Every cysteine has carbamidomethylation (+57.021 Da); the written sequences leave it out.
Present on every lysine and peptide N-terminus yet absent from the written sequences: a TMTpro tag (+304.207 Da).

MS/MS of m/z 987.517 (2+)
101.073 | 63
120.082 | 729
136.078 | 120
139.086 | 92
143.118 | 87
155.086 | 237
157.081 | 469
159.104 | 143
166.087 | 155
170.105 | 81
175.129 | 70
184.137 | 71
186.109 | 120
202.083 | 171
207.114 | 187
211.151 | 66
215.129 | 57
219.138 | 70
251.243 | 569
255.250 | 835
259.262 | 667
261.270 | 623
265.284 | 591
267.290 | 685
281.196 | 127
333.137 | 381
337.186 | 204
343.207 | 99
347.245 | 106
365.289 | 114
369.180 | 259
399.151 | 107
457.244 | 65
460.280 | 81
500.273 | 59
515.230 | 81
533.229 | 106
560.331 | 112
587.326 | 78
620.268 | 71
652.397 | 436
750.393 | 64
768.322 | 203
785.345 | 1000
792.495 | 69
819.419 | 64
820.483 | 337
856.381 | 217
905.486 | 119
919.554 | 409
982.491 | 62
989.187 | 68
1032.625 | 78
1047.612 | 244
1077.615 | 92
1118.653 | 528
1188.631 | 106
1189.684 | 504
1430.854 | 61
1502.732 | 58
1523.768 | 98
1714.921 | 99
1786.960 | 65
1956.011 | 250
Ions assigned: 166.087 y_1, 785.345 y_7, 856.381 y_8, 652.397 b_3, 820.483 b_5, 919.554 b_6, 1047.612 b_7, 1118.653 b_8, 1189.684 b_9, 768.322 y_7-NH3, 792.495 a_5, 620.268 int(PSFSNS), 120.082 F immonium
Match: ISFPAVQAAPSFSNSF
Probability correct: 90%
Next best: none close
Intensity explained: 34%; Backbone bonds with an ion: 7 of 15; From protein: Tryptophan--tRNA ligase, cytoplasmic (Wars1, A0A8C2MNR7); Residues: 282-297; Taxon: Cricetulus griseus; Specificity: one end was not made by the enzyme; Residues the ladder does not order: I1-F3, P4-A5, P10-S15

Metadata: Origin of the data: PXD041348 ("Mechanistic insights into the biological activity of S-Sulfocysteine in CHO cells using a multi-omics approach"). Derived from Cricetulus griseus. Protease used: trypsin. The mass spectrometer used for acquisition was timsTOF Pro.